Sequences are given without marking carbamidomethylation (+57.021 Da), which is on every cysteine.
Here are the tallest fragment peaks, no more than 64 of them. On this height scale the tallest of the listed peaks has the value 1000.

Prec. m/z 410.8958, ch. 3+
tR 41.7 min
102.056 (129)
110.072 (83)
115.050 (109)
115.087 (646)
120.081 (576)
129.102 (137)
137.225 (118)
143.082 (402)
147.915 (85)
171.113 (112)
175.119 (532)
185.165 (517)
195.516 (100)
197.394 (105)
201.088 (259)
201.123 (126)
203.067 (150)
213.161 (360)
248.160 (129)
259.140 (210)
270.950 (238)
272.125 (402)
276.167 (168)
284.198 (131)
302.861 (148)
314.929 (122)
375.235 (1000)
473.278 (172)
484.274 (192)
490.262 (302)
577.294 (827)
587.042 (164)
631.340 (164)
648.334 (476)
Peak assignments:
102.056 → imm(E)
115.087 → internal-AA-CO
143.082 → internal-AA
171.113 → internal-VA
175.119 → y1
185.165 → a2
201.088 → internal-AE
201.123 → internal-VT
203.067 → internal-SD
213.161 → b2
259.140 → y2-NH3
272.125 → internal-AAE
276.167 → y2
284.198 → b3
375.235 → y3
484.274 → b5
490.262 → y4
577.294 → y5
648.334 → y6
Best match: LVAAEVASDVTR [secure]
PTMs: none
Monoisotopic mass: 1229.6616 Da
Explained intensity: 74%
Bond coverage: 9 of 11
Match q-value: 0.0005
From protein: Cyclohex-1-ene-1-carbonyl-CoA dehydrogenase (HMPREF9195_00088, A0AA87THK4)
Protein positions: 331-342
Neutral mass: 1229.666 Da

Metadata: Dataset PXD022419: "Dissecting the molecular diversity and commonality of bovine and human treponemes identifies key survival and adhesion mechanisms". Sample conditions: material: cell pellet. Peptides were generated by digestion with trypsin. Instrument used: Q Exactive.